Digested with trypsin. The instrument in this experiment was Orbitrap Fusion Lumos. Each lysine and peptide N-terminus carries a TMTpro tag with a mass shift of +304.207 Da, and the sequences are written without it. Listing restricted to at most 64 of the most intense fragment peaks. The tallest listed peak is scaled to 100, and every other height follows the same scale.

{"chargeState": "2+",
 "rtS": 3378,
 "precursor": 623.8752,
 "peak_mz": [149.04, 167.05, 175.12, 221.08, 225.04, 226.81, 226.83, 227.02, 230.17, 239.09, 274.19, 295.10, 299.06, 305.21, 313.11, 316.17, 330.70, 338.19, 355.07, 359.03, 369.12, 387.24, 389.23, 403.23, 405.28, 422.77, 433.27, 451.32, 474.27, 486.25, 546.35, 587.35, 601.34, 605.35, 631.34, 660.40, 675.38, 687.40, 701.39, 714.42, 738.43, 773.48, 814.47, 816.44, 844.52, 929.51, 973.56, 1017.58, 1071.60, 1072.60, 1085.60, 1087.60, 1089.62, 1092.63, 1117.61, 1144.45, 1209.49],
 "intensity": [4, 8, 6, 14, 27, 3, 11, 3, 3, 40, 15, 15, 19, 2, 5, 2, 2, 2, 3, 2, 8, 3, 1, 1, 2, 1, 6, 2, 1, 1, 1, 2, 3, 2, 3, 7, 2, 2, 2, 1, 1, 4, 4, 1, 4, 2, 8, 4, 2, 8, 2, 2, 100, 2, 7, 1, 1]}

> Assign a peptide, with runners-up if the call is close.
QINIAEVR
Probability correct: 99%

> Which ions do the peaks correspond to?
ion	m/z
y1	175.12
y2	274.19
intact tag	305.21
y3	403.23
a1	405.28
b1	433.27
y4	474.27
b2	546.35
y5	587.35
b3	660.40
y6	701.39
b4	773.48
y7	814.47
b5	844.52
b6	973.56